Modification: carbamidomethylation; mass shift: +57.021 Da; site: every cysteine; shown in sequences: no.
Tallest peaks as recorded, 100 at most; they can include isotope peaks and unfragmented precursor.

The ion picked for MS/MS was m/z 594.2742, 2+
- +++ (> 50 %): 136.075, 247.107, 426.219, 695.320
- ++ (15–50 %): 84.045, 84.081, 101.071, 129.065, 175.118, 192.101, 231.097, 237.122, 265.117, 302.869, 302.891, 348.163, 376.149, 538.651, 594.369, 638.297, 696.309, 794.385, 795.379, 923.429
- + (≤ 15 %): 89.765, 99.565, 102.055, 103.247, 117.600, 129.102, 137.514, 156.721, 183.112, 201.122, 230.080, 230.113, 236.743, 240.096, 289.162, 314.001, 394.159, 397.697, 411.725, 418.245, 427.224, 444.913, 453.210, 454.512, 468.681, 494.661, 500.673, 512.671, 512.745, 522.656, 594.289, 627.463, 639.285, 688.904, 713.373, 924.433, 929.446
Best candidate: YTQ(deam)VGPDHNR
Match confidence: very high
Formula: C50H74N16O18; Precursor mass error: -2.4 ppm; Explained intensity: 54%; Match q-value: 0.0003; Residues whose order the peaks leave open: P6-D7
Assigned peaks: Y immonium 136.08; y1 175.12; int. TQ(deam) 231.10; a2 237.12; b2-H2O 247.11; b2 265.12; y2 289.16; y6++ 348.16; b3-H2O 376.15; b3 394.16; y7++ 397.70; y3 426.22; y3 13C 427.22; y8-H2O++ 453.21; y9++ 512.75; y5 638.30; y6 695.32; y7 794.39; y8 923.43; y8 13C 924.43

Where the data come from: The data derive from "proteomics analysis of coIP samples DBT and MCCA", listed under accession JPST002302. The biological material was derived from Mus musculus. Recorded for this sample: genotype: wild type; treatment: anti-DBT antibody pull-down. The proteins were cleaved with trypsin. The instrument was Q Exactive, and the fragmentation method was HCD.